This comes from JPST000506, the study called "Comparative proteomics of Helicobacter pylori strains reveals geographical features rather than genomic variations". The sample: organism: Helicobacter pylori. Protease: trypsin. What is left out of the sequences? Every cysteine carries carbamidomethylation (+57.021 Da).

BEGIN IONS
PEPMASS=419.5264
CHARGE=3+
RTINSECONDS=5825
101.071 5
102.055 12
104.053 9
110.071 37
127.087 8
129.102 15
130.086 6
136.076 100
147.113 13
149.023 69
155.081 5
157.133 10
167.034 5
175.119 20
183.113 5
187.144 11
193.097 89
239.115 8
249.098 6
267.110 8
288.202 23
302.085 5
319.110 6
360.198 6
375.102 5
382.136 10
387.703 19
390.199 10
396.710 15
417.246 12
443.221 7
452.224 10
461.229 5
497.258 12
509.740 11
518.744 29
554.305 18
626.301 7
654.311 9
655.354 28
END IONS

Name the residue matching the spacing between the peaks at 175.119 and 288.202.
Taking the difference yields 113.083, in agreement with leucine or isoleucine (L/I), residue mass 113.084.

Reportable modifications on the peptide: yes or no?
No, there is none to report.

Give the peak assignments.
136.076 imm. Y; 193.097 a2; 110.071 imm. H; 518.744 y8(2+); 655.354 y5; 288.202 y2; 175.119 y1; 387.703 y6-H2O(2+); 554.305 y4; 396.710 y6(2+); 102.055 imm. E; 417.246 y3; 509.740 y8-H2O(2+); 382.136 internal DEH; 452.224 y7-H2O(2+); 267.110 internal EH; 239.115 internal HT; 249.098 internal EH-H2O; 461.229 y7(2+)

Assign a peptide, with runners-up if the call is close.
GYDEHTHELR, very high, 99%

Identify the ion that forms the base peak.
You are looking at imm. Y at m/z 136.076, which corresponds to the immonium ion of tyrosine.

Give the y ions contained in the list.
y1, y2, y3, y4, y5, y6, y7 and y8.

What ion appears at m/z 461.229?
m/z 461.229 is identified as y7(2+), representing the last 7 residues (EHTHELR), charge 2+.